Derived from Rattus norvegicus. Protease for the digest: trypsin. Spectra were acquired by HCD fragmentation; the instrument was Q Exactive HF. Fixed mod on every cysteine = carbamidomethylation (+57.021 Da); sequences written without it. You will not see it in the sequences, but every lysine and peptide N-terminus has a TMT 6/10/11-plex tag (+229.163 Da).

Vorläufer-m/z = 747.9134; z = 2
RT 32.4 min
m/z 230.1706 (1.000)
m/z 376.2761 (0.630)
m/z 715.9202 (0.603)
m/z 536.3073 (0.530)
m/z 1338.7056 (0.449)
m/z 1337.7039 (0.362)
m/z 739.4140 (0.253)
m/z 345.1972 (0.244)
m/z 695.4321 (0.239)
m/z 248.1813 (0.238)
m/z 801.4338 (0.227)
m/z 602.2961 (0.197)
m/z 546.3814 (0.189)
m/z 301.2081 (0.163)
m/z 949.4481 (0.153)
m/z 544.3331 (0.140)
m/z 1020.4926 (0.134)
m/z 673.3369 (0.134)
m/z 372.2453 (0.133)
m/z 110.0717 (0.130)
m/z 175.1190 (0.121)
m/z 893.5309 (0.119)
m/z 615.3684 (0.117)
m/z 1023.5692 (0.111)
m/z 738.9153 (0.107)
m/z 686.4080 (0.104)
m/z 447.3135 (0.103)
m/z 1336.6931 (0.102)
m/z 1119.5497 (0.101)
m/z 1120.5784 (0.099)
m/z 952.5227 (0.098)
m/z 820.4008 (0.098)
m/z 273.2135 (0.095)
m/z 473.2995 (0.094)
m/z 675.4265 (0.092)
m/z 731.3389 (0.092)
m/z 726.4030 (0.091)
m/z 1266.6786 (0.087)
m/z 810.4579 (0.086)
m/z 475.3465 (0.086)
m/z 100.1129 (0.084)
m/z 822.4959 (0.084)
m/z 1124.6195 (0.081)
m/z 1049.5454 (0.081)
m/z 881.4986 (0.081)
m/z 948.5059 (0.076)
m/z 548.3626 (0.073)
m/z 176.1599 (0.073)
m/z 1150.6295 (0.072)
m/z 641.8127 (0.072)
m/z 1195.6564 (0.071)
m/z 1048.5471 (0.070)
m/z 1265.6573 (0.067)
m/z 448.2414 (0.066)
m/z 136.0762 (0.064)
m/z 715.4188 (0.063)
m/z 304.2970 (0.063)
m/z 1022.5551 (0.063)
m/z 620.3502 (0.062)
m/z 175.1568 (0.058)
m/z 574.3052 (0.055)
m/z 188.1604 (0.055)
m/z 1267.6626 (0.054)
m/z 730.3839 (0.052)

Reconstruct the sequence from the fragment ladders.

The 2+ precursor ion, m/z 747.9134, has neutral mass 1493.812 Da.

The y series is read from the C-terminus and starts from water plus a proton (19.018):
y1 376.2761: +357.2583 = K(+229.16)
y2 475.3465: +99.0704 = V
y3 546.3814: +71.0349 = A
y4 675.4265: +129.0451 = E
y5 822.4959: +147.0694 = F
y6 893.5309: +71.0350 = A
y7 1022.5551: +129.0242 = E
y8 1150.6295: +128.0744 = Q
Taking the last y ion from MH+ leaves 344.19 = D with the terminal +229.16

Beginning at a proton (1.007), read the b ions from the N-terminus:
b1 345.1972: +344.1899 = D with the terminal +229.16
b3 602.2961: +257.0989 = perhaps A + W, or C(+57.02) + P, or E + Q (order unknown)
b4 673.3369: +71.0408 = A
b5 820.4008: +147.0639 = F
b6 949.4481: +129.0473 = E
b7 1020.4926: +71.0445 = A
b8 1119.5497: +99.0571 = V
MH+ less water exceeds the last b ion by 357.26, corresponding to K(+229.16)

Matched peptide: DQEAFEAVK. Calculated mass: 1493.813 Da.

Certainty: secure
Annotation: cleaved tag = 230.1706 | b_1 = 345.1972 | y_1 = 376.2761 | y_2 = 475.3465 | y_3 = 546.3814 | a_3 = 574.3052 | b_3 = 602.2961 | b_4 = 673.3369 | y_4 = 675.4265 | prec-H2O++ = 738.9153 | prec-NH3++ = 739.4140 | b_5 = 820.4008 | y_5 = 822.4959 | y_6 = 893.5309 | b_6 = 949.4481 | b_7 = 1020.4926 | y_7 = 1022.5551 | b_8 = 1119.5497 | y_8 = 1150.6295
Likely interfering peptide: AATAAADFTAK, charge 2, m/z 748.43; its peaks: b_2 = 372.2453 | y_2 = 447.3135 | b_4 = 544.3331 | y_3 = 548.3626 | b_5 = 615.3684 | b_6 = 686.4080 | y_4 = 695.4321 | b_7 = 801.4338 | y_5 = 810.4579 | y_6 = 881.4986 | b_8 = 948.5059 | y_8 = 1023.5692 | b_9 = 1049.5454 | b_10 = 1120.5784 | y_9 = 1124.6195 | y_10 = 1195.6564